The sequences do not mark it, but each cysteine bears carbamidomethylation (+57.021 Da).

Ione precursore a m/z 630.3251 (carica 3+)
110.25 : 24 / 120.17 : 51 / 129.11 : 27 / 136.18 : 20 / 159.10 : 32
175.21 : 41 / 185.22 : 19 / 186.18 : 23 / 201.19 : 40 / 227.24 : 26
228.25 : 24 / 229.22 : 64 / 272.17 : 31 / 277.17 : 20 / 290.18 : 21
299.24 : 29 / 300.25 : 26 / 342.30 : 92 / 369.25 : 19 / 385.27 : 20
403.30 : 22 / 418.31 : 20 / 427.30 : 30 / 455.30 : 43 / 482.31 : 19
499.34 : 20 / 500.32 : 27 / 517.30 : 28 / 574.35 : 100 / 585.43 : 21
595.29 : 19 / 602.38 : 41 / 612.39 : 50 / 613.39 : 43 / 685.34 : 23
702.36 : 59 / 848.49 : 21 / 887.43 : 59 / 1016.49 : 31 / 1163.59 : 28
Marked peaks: 175.21 [y1 +R], 290.18 [y2 +D], 403.30 [y3 +I], 517.30 [y4 +N], 574.35 [y5 +G], 702.36 [y6 +Q], 887.43 [y8 +GQ], 1016.49 [y9 +E], 1163.59 [y10 +F], 159.10 [b2 +SA], 272.17 [b3 +I], 369.25 [b4 +P], 185.22 [b4^2], 500.32 [b5 +M], 385.27 [y3-H2O], 499.34 [y4-H2O], 685.34 [y6-NH3], 482.31 [b5-H2O], 595.29 [b6-H2O], 585.43 [b11-H2O^2 or a6], 120.17 [imm. F]
Call: SAIPMLLFEGQQGNIDR (99%)
PTMs: none
Chemical formula: C82H133N23O26S
Backbone bonds with an ion: 13 of 16
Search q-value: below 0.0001
Organism: Salmonella phage
Neutral mass: 1887.953 Da
Residues whose order the peaks leave open: S1-A2, G10-Q11

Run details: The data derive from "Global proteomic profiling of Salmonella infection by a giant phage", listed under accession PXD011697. This sample is of Salmonella phage SPN3US origin. Recorded for this sample: material: cells; medium: M9CA medium with glucose. Digested with trypsin. Instrument = Orbitrap Fusion Lumos. Low-resolution MS/MS; allow 0.5 m/z on fragment masses.